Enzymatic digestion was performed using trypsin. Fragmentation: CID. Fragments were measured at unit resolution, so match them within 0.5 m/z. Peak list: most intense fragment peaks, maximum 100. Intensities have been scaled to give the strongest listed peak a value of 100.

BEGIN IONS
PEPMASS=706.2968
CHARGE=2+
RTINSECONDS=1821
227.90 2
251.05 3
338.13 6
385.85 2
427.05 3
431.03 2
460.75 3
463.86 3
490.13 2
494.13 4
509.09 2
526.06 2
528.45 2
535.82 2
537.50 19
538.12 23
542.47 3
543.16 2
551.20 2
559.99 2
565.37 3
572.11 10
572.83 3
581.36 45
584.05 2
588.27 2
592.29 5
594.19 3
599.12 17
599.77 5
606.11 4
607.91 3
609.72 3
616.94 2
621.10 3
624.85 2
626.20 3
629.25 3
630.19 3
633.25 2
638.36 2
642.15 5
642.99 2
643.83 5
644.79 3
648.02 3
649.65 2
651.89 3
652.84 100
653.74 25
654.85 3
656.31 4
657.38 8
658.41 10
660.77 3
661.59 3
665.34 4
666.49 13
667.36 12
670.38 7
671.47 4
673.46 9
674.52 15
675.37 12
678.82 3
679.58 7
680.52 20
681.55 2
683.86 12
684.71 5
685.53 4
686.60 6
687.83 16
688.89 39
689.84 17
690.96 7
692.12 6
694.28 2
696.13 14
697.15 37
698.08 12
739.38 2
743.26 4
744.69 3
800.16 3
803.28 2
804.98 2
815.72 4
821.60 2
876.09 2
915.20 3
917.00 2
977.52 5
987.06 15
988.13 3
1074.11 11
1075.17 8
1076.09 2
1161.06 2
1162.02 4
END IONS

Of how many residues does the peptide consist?
Number of residues: 13.

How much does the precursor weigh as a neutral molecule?
1410.579 Da, obtained as 2 × (m/z − 1.00728).

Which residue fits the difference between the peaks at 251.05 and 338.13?
A gap of 87.08 fits serine (S), residue mass 87.03.

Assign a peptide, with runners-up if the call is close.
1. SYSPGDADEDDLK, probability 0.90

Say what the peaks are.
* 490.13 = y(4)
* 977.52 = y(9)
* 538.12 = y(10) 2+
* 581.36 = y(11) 2+
* 251.05 = b(2)
* 338.13 = b(3)
* 697.15 = prec-H2O 2+